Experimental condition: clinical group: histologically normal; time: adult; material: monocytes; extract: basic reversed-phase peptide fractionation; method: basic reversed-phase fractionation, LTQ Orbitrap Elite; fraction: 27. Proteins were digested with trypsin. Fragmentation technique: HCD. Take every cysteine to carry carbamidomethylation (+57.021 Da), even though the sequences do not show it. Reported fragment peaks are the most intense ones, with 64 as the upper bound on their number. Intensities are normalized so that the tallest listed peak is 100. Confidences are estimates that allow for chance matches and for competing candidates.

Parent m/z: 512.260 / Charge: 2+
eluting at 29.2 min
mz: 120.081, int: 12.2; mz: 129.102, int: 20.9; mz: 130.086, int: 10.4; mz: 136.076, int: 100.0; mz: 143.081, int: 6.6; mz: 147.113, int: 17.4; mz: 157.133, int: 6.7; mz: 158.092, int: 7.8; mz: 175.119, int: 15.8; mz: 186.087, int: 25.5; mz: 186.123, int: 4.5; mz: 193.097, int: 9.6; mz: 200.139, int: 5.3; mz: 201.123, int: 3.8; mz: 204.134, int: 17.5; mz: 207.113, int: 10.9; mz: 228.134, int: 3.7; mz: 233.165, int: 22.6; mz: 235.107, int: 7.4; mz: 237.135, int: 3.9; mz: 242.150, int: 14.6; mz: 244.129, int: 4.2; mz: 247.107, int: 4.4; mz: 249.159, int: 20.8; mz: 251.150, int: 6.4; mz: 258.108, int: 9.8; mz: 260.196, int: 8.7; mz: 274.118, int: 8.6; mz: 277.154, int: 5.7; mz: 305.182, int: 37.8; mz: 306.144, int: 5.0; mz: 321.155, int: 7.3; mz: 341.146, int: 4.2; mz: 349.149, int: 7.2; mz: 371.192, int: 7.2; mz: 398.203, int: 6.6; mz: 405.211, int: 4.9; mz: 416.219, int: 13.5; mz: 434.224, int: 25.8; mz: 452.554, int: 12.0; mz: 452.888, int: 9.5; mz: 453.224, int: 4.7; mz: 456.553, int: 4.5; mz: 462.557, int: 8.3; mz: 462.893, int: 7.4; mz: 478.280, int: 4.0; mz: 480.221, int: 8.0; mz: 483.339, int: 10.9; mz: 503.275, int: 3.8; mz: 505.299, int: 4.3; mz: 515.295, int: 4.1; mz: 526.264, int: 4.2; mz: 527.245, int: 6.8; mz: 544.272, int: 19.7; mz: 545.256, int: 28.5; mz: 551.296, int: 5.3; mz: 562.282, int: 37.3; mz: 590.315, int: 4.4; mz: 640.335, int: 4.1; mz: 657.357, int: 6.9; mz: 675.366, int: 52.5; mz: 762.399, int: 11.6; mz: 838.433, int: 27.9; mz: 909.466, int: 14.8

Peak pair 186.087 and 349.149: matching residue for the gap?
The difference is 163.062, which corresponds to tyrosine (Y), residue mass 163.063.

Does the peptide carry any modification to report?
Yes, specifically carbamylation on the N-terminus.

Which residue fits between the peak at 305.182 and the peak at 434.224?
The peaks are 129.042 apart, matching glutamate (E) with residue mass 129.043.

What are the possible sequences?
(carb)-AAYLQETGK, 0.99

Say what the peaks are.
| m/z | ion |
|---|---|
| 129.102 | y1-H2O+ |
| 130.086 | y1-NH3+ |
| 136.076 | imm Y |
| 147.113 | y1+ |
| 158.092 | a2+ |
| 186.087 | b2+ |
| 186.123 | y2-H2O+ |
| 204.134 | y2+ |
| 207.113 | AY-CO internal |
| 235.107 | AY internal |
| 242.150 | LQ internal |
| 249.159 | YL-CO internal |
| 258.108 | QE internal |
| 277.154 | YL internal |
| 305.182 | y3+ |
| 321.155 | a3+ |
| 349.149 | b3+ |
| 371.192 | LQE internal |
| 405.211 | YLQ internal |
| 434.224 | y4+ |
| 544.272 | y5-H2O+ |
| 545.256 | y5-NH3+ |
| 562.282 | y5+ |
| 657.357 | y6-H2O+ |
| 675.366 | y6+ |
| 838.433 | y7+ |
| 909.466 | y8+ |

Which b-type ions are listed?
b2 and b3.

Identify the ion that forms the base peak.
The peak at m/z 136.076 is imm Y: the immonium ion of tyrosine.

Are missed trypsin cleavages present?
It has none.